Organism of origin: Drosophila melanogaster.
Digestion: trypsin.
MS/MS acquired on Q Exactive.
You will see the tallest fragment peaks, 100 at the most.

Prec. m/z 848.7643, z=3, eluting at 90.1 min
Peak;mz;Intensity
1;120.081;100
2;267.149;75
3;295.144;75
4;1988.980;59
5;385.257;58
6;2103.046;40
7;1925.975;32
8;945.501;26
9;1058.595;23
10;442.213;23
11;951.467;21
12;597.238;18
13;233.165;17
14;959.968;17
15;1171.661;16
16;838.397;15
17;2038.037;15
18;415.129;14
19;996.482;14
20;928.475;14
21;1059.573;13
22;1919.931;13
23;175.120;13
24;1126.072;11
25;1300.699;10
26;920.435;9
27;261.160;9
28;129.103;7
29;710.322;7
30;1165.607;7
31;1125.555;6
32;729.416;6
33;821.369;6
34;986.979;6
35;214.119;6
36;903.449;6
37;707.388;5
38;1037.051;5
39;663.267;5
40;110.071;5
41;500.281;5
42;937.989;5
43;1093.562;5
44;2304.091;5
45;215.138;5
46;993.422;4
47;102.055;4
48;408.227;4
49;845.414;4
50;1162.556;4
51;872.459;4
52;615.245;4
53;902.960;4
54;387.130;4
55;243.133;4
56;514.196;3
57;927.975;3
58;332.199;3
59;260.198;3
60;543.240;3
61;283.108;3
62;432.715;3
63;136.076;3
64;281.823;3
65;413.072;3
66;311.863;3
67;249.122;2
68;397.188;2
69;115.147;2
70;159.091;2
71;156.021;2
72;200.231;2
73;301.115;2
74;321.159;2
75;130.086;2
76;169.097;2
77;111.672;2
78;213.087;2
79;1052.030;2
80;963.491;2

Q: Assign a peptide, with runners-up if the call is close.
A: FFFLANDEM(ox)LEILSETKDPLR
Confidence in the match: 99%
Not ruled out: nothing close

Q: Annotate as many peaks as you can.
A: 102.055 is imm(E) | 120.081 is imm(F) | 175.120 is y1+ | 213.087 is internal-DP | 215.138 is internal-LE-CO | 233.165 is internal-FL-CO | 243.133 is internal-LE | 261.160 is internal-FL | 267.149 is a2+ | 295.144 is b2+ | 301.115 is internal-AND | 385.257 is y3+ | 408.227 is internal-FFL | 442.213 is b3+ | 500.281 is y4+ | 707.388 is y12++ | 729.416 is y6+ | 902.960 is y15++ | 927.975 is y16-CH4SO++ | 928.475 is y8-NH3+ | 945.501 is y8+ | 951.467 is y16-NH3++ | 959.968 is y16++ | 986.979 is y17-NH3++ | 1052.030 is y18++ | 1058.595 is y9+ | 1093.562 is y19-CH4SO++ | 1125.555 is y19++ | 1171.661 is y10+ | 1300.699 is y11+ | 1925.975 is y17-CH4SO+ | 2103.046 is y18+

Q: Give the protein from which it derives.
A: Dynein heavy chain at 62B (Dhc62B, Q7KVA7), residues 1015 to 1035.